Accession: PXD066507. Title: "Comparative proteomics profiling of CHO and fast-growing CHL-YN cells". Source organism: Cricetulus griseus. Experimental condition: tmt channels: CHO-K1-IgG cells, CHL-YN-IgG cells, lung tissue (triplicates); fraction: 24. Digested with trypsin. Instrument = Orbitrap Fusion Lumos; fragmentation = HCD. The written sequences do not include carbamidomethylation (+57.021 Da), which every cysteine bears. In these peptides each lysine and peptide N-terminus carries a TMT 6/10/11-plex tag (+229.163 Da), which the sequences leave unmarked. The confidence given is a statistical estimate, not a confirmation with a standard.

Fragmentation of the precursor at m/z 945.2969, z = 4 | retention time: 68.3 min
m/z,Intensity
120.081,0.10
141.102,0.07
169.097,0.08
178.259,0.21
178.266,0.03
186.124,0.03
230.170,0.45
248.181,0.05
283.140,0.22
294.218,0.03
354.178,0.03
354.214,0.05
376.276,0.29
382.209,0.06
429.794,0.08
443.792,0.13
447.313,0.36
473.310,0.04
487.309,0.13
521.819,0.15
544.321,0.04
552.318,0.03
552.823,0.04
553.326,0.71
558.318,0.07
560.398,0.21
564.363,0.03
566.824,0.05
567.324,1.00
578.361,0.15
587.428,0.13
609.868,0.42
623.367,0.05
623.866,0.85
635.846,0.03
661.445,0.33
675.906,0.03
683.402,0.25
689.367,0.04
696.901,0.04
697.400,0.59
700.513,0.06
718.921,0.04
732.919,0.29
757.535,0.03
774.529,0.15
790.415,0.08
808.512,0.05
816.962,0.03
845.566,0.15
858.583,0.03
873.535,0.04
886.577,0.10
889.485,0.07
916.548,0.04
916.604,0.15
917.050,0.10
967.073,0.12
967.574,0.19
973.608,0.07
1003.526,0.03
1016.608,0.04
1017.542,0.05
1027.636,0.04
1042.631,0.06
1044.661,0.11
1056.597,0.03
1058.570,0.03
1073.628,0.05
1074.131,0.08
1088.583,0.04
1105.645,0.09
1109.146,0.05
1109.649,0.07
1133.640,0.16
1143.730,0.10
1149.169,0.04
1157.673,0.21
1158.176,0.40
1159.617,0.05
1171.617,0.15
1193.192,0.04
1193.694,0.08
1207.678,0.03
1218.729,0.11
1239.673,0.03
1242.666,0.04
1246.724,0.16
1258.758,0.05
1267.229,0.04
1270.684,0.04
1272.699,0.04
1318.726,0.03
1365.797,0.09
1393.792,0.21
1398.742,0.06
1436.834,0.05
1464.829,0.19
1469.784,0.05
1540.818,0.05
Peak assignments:
ion	m/z
y1 +K	376.28
y2 +A	447.31
y3 +L	560.40
y4 +T	661.45
y5 +L	774.53
y6 +A	845.57
y7 +A	916.60
y8 +Q	1044.66
y9 +V	1143.73
y10 +D	1258.76
y11(2+) +K	808.51
y13(2+) +SE	916.55
y14(2+) +T	967.07
y15(2+) +V	1016.61
y16(2+) +N	1073.63
y17(2+) +A	1109.15
y18(2+) +P	1157.67
y19(2+) +A	1193.19
b1 +K	587.43
b1(2+)	294.22
b2 +L	700.51
b3 +G	757.54
b4 +E	886.58
b4(2+)	443.79
b5 +S	973.61
b5(2+)	487.31
b6 +C	1133.64
b6(2+)	567.32
b7 +L	1246.72
b7(2+)	623.87
b8 +F	1393.79
b8(2+)	697.40
b9 +A	1464.83
b9(2+)	732.92
b11(2+) +PA	816.96
y8-NH3	1027.64
y18-NH3(2+)	1149.17
b6-H2O(2+)	558.32
a4	858.58
a6	1105.65
a7	1218.73
a8	1365.80
a9	1436.83
int. AP-CO	141.10
int. AP	169.10
int. PAN	283.14
int. APAN	354.18
int. PANV	382.21
int. SEKD	689.37
imm(F)	120.08
tag ion	230.17
y14(2+)+i	967.57
y16(2+)+i	1074.13
y17(2+)+i	1109.65
y18(2+)+i	1158.18
y19(2+)+i	1193.69
Likeliest peptide: KLGESCLFAPANVTSEKDVQAALTLAK
Certainty: secure, 99%
Monoisotopic mass: 3777.1522 Da | Precursor error: +1.7 ppm | Explained intensity: 71% | Cleavages seen: 25 of 26 | Taxon: Cricetulus griseus | Measured neutral mass: 3777.158 Da